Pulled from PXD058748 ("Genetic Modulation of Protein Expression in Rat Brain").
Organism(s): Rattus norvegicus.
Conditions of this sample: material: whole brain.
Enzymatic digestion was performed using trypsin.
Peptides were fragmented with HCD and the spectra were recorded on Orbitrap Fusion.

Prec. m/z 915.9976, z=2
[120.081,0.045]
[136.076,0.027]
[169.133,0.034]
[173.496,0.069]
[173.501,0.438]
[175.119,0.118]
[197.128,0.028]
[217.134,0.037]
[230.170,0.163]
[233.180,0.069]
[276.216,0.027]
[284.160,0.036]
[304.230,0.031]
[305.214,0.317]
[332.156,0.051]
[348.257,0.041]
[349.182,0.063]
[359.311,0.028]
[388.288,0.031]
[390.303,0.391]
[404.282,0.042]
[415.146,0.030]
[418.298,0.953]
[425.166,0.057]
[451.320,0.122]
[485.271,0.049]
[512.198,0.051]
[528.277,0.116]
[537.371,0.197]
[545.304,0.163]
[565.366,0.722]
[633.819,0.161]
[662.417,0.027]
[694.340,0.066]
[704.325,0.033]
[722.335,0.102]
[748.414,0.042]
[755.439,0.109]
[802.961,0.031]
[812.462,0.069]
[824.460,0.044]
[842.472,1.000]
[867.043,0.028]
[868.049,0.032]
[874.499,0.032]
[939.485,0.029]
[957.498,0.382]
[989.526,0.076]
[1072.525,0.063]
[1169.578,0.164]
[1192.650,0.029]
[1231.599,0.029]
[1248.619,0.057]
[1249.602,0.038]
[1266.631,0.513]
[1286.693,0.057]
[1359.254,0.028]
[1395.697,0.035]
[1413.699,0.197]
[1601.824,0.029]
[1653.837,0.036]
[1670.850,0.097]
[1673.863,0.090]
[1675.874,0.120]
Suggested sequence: [TMTpro]-LFPPDDSPLPVSSR
Certainty: 0.99
Theoretical neutral mass: 1829.9848 Da
Mass error: -2.3 ppm
Organism: Rattus norvegicus
Fragment annotation: 842.472: y(8), 418.298: b(1), 565.366: b(2), 1266.631: y(12), 390.303: a(1), 957.498: y(9), 305.214: cleaved tag, 1413.699: y(13), 537.371: a(2), 1169.578: y(11), 545.304: y(5), 633.819: y(12)²⁺, 175.119: y(1), 528.277: y(5)-NH3, 755.439: y(7), 989.526: b(6), 349.182: y(3), 1072.525: y(10), 425.166: PPDD internal, 1286.693: b(9), 1248.619: y(12)-H2O, 332.156: y(3)-NH3, 512.198: PPDDS internal, 120.081: imm(F), 824.460: y(8)-H2O, 1249.602: y(12)-NH3, 284.160: PVS internal, 1395.697: y(13)-H2O, 169.133: PV-CO internal, 874.499: b(5), 415.146: PDDS internal, 939.485: y(9)-H2O, 197.128: PV internal, 662.417: b(3)